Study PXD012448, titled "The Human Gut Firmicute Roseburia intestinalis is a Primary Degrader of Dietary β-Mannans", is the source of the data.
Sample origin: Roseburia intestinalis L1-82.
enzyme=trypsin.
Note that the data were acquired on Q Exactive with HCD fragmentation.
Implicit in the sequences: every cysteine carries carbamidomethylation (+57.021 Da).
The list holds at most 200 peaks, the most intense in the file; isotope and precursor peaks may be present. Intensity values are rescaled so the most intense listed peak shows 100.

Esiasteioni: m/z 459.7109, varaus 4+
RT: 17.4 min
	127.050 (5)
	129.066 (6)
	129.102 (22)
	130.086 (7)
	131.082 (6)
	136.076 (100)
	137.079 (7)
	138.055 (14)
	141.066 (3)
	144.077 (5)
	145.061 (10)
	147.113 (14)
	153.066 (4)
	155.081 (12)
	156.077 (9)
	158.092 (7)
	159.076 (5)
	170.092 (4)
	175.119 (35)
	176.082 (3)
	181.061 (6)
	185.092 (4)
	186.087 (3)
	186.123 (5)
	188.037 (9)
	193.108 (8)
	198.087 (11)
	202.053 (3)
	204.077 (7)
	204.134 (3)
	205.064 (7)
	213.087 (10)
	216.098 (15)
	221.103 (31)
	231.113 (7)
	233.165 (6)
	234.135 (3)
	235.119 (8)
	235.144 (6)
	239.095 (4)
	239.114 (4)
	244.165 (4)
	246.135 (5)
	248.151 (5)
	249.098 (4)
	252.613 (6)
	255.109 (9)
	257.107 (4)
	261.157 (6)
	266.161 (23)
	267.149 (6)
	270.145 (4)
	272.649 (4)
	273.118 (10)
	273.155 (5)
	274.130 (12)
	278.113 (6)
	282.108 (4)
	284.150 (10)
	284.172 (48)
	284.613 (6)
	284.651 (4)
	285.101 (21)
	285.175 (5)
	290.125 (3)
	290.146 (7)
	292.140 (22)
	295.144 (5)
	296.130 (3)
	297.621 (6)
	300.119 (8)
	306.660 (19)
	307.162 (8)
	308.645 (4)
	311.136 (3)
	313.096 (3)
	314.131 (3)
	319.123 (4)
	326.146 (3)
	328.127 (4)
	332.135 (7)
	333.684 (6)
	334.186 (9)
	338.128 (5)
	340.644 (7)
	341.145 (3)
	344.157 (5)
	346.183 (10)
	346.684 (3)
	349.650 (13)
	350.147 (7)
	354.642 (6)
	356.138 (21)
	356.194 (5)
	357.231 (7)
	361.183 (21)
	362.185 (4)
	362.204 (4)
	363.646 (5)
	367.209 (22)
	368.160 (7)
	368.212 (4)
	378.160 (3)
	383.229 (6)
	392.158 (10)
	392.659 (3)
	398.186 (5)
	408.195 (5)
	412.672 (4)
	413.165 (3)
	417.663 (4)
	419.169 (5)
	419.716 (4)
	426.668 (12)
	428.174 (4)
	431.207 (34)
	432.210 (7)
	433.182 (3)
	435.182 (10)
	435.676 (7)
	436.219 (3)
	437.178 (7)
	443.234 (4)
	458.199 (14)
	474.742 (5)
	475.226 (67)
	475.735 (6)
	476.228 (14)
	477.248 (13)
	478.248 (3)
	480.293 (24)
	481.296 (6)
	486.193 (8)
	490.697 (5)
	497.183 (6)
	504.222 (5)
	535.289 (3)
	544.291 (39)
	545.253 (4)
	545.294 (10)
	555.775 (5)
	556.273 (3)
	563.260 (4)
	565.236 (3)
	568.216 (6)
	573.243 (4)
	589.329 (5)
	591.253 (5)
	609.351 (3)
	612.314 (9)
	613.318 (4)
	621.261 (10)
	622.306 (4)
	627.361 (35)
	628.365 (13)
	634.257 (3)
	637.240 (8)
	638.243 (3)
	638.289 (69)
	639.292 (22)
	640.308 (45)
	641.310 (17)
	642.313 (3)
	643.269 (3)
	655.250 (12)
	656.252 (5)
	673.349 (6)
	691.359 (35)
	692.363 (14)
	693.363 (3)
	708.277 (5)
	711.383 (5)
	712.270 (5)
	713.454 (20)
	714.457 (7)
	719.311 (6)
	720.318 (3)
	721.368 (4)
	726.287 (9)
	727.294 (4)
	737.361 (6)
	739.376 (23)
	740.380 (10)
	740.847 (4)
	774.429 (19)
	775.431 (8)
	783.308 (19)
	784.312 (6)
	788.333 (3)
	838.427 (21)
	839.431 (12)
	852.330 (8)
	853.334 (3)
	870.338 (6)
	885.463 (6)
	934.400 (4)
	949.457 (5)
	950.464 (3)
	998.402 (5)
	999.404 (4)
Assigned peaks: y1 +K = 147.113; y2 +H = 284.172; y3 +M[Oxidation] = 431.207; y4 +I = 544.291; y4(2+) = 272.649; y5 +F = 691.359; y5(2+) = 346.183; y6 +F = 838.427; y6(2+) = 419.716; y9(2+) +GSQ = 555.775; y13(2+) = 740.847; b3 +AM[Oxidation]H = 356.138; b5 +PD = 568.216; b5(2+) = 284.613; b6 +S = 655.250; b6(2+) = 328.127; b7 +A = 726.287; b7(2+) = 363.646; b8 +G = 783.308; b8(2+) = 392.158; b9 +S = 870.338; b9(2+) = 435.676; b10 +Q = 998.402; b11(2+) +F = 573.243; y1-H2O = 129.102; y1-NH3 = 130.086; y2-H2O = 266.161; y3-CH4SO = 367.209; y4-CH4SO = 480.293; y5-CH4SO = 627.361; y6-CH4SO = 774.429; y7-NH3 = 949.457; b2-CH4SO = 155.081; b3-CH4SO = 292.140; b3-H2O = 338.128; b4-H2O = 435.182; b5-CH4SO = 504.222; b6-CH4SO = 591.253; b6-H2O = 637.240; b6-H2O(2+) = 319.123; b7-H2O = 708.277; b7-H2O(2+) = 354.642; b8-CH4SO = 719.311; b9-H2O = 852.330; b9-H2O(2+) = 426.668; b10-CH4SO = 934.400; b10-H2O(2+) = 490.697; SAG-H2O internal = 198.087; SAG internal = 216.098; GSQ-H2O internal = 255.109; GSQ internal = 273.118; PDS-H2O internal = 282.108; PDS internal = 300.119; AGSQ internal = 344.157; HPD internal = 350.147; IM[Oxidation]H internal = 398.186; FIM[Oxidation] internal = 408.195; PDSAG internal = 428.174; HPDS internal = 437.178; M[Oxidation]HPD internal = 497.183; FIM[Oxidation]H internal = 545.253; y5(2+) M+1 = 346.684; y3-CH4SO M+1 = 368.212; b8(2+) M+1 = 392.659; y3 M+1 = 432.210; y4-CH4SO M+1 = 481.296; y4 M+1 = 545.294; y9(2+) M+1 = 556.273; y5-CH4SO M+1 = 628.365; b6-H2O M+1 = 638.243; b6 M+1 = 656.252; y5 M+1 = 692.363; y5 M+2 = 693.363; b8-CH4SO M+1 = 720.318; b7 M+1 = 727.294; y6-CH4SO M+1 = 775.431; b8 M+1 = 784.312; y6 M+1 = 839.431; b9-H2O M+1 = 853.334; y7-NH3 M+1 = 950.464; b10 M+1 = 999.404
Putative IDs:
  AM[Oxidation]HPDSAGSQFFIM[Oxidation]HK (prob. 99%)
Molecular formula: C80H118N22O24S2; Monoisotopic mass: 1834.8131 Da; Cleavages seen: 12 of 15; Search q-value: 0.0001; Source protein: Peptidyl-prolyl cis-trans isomerase (ppiB, C7G6M5); Position in protein: 97-112; Organism: Roseburia intestinalis; Precursor neutral mass: 1834.814 Da; Order not fixed by the main ion series: A1-H3, P4-D5
Likely co-fragmented peptide: SGKGFYVYNADR (3+, m/z 459.56): b2 = 145.061; y1 = 175.119; b3 = 273.155; y2 = 290.146; y3 = 361.183; y4 = 475.226; b5 = 477.248; y5 = 638.289; b6 = 640.308; y6 = 737.361; b7 = 739.376